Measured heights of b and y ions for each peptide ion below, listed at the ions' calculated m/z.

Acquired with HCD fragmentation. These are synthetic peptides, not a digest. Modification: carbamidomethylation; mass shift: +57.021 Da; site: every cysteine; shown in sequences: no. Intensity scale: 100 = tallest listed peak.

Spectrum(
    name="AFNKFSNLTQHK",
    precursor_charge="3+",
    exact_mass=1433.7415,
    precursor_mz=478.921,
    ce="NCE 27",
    peaks={147.113: (12, "y1"), 219.113: (24, "b2"), 257.143: (6, "y4++"), 284.172: (19, "y2"), 313.685: (7, "y5++"), 333.156: (3, "b3"), 370.706: (3, "y6++"), 405.201: (3, "b7++"), 412.230: (9, "y3"), 414.222: (4, "y7++"), 461.251: (6, "b4"), 461.743: (2, "b8++"), 487.756: (7, "y8++"), 513.278: (52, "y4"), 551.804: (21, "y9++"), 608.825: (100, "y10++"), 626.362: (15, "y5"), 644.825: (2, "b11++"), 682.359: (37, "y11++"), 740.405: (7, "y6"), 809.394: (20, "b7"), 827.437: (18, "y7"), 922.478: (1, "b8"), 974.505: (23, "y8"), 1102.600: (1, "y9")}
)

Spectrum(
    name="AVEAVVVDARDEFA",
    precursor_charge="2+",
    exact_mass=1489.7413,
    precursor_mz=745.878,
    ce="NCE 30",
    peaks={171.113: (49, "b2"), 237.123: (1, "y2"), 300.155: (63, "b3"), 371.193: (90, "b4"), 470.261: (49, "b5"), 569.329: (17, "b6"), 637.294: (6, "y5"), 668.398: (2, "b7"), 708.331: (56, "y6"), 823.358: (46, "y7"), 922.427: (71, "y8"), 1010.563: (3, "b10"), 1021.495: (100, "y9"), 1120.563: (33, "y10"), 1125.590: (5, "b11"), 1191.600: (20, "y11"), 1320.643: (14, "y12")}
)

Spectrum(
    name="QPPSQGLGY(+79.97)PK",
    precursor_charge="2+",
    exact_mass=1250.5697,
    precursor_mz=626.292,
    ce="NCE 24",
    peaks={147.113: (5, "y1"), 226.119: (4, "b2"), 244.166: (59, "y2"), 410.203: (4, "b4"), 487.195: (10, "y3"), 513.736: (90, "y9++"), 544.217: (36, "y4"), 562.263: (16, "y10++"), 657.301: (8, "y5"), 714.322: (100, "y6"), 842.381: (4, "y7"), 929.413: (12, "y8"), 1026.466: (56, "y9"), 1105.471: (1, "b10")}
)

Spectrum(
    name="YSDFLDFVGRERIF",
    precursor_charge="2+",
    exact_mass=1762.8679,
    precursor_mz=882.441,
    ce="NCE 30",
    peaks={166.086: (2, "y1"), 251.103: (3, "b2"), 279.170: (2, "y2"), 366.130: (11, "b3"), 435.271: (8, "y3"), 438.756: (6, "y7++"), 512.290: (100, "y8++"), 513.198: (5, "b4"), 564.314: (5, "y4"), 569.804: (5, "y9++"), 626.346: (5, "y10++"), 699.880: (81, "y11++"), 741.309: (5, "b6"), 743.360: (32, "b12++"), 757.394: (7, "y12++"), 777.437: (4, "y6"), 799.902: (10, "b13++"), 800.910: (4, "y13++"), 876.505: (2, "y7"), 1023.573: (8, "y8"), 1138.600: (3, "y9"), 1329.611: (4, "b11")}
)

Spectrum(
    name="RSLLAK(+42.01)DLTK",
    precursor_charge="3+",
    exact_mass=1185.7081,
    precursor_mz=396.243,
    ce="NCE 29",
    peaks={147.113: (16, "y1"), 244.140: (11, "b2"), 248.160: (19, "y2"), 323.692: (5, "y5++"), 356.229: (1, "b6++"), 357.224: (100, "b3"), 359.211: (5, "y6++"), 361.245: (15, "y3"), 470.309: (51, "b4"), 476.271: (35, "y4"), 541.346: (16, "b5"), 646.377: (38, "y5"), 717.414: (52, "y6"), 826.478: (7, "b7"), 830.498: (2, "y7")}
)

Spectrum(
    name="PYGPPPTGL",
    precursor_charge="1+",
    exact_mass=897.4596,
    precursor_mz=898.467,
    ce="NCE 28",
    peaks={318.145: (5, "b3"), 387.224: (6, "y4"), 415.198: (11, "b4"), 484.277: (73, "y5"), 512.250: (15, "b5"), 581.329: (100, "y6"), 609.303: (2, "b6"), 638.351: (62, "y7"), 710.351: (9, "b7"), 767.372: (9, "b8"), 801.414: (6, "y8")}
)

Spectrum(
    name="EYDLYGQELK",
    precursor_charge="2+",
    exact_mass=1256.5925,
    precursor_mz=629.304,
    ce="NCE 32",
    peaks={147.113: (19, "y1"), 260.197: (19, "y2"), 293.113: (8, "b2"), 369.195: (2, "y6++"), 389.239: (11, "y3"), 408.140: (19, "b3"), 425.737: (1, "y7++"), 517.298: (6, "y4"), 521.224: (3, "b4"), 574.320: (100, "y5"), 737.383: (98, "y6"), 850.467: (29, "y7"), 965.494: (41, "y8"), 1128.557: (2, "y9")}
)

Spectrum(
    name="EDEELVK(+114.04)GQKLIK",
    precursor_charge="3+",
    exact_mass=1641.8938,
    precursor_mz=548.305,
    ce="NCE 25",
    peaks={147.113: (20, "y1"), 245.077: (14, "b2"), 260.197: (7, "y2"), 343.732: (22, "y6++"), 373.281: (4, "y3"), 374.119: (5, "b3"), 464.801: (83, "y7++"), 501.376: (4, "y4"), 503.162: (2, "b4"), 514.335: (100, "y8++"), 570.877: (99, "y9++"), 616.246: (2, "b5"), 629.434: (2, "y5"), 635.398: (80, "y10++"), 686.456: (24, "y6"), 692.359: (2, "b11++"), 699.919: (79, "y11++"), 748.901: (4, "b12++"), 757.433: (38, "y12++"), 928.594: (4, "y7")}
)